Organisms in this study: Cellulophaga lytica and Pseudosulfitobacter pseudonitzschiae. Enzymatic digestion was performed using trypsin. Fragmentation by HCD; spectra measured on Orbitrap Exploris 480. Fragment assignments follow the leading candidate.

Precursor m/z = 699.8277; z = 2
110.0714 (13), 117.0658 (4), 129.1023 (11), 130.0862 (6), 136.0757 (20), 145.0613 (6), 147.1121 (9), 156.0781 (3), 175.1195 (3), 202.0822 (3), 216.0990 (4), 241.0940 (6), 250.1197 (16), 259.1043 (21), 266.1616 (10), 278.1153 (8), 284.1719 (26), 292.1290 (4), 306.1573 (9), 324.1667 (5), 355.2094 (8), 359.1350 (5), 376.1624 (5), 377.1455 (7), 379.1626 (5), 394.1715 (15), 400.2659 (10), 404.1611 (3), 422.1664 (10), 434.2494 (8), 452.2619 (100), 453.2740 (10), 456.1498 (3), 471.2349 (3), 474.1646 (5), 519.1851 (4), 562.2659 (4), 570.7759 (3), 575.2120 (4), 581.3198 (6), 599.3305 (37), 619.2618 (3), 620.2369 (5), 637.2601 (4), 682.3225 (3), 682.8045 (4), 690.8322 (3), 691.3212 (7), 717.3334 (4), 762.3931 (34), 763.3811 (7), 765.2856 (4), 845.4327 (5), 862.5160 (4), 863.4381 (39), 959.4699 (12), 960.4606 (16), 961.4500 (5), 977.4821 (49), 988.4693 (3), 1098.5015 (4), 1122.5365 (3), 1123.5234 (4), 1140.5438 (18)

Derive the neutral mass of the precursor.
Evaluating 2 × (m/z − 1.00728) gives 1397.641 Da.

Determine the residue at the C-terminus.
Lysine (K).

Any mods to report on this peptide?
No, none to report.

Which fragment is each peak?
H immonium (110.07), a2 (117.07), y1-H2O (129.10), y1-NH3 (130.09), Y immonium (136.08), b2 (145.06), y1 (147.11), SN internal (202.08), NT internal (216.10), b3-H2O (241.09), NY-CO internal (250.12), b3 (259.10), y2-H2O (266.16), NY internal (278.12), y2 (284.17), PAH internal (306.16), y3 (355.21), YNT internal (379.16), a4 (394.17), b4-H2O (404.16), b4 (422.17), y4-H2O (434.25), y4 (452.26), b5-NH3 (519.19), y9-NH3++ (562.27), y9++ (570.78), y5 (599.33), b6-NH3 (620.24), b6 (637.26), precursor-NH3++ (691.32), y6 (762.39), y7-H2O (845.43), y7 (863.44), y8-H2O (959.47), y8-NH3 (960.46), y8 (977.48), y9-H2O (1122.54), y9-NH3 (1123.52), y9 (1140.54)

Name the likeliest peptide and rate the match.
* GSNYNTYFPAHK: 0.99

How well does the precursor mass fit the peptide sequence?
The calculated m/z is 699.8255, so the error is +3.2 ppm.

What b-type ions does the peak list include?
b2, b3, b4 and b6.

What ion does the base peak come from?
m/z 452.2619: y4, the last 4 residues (PAHK), charge 1+.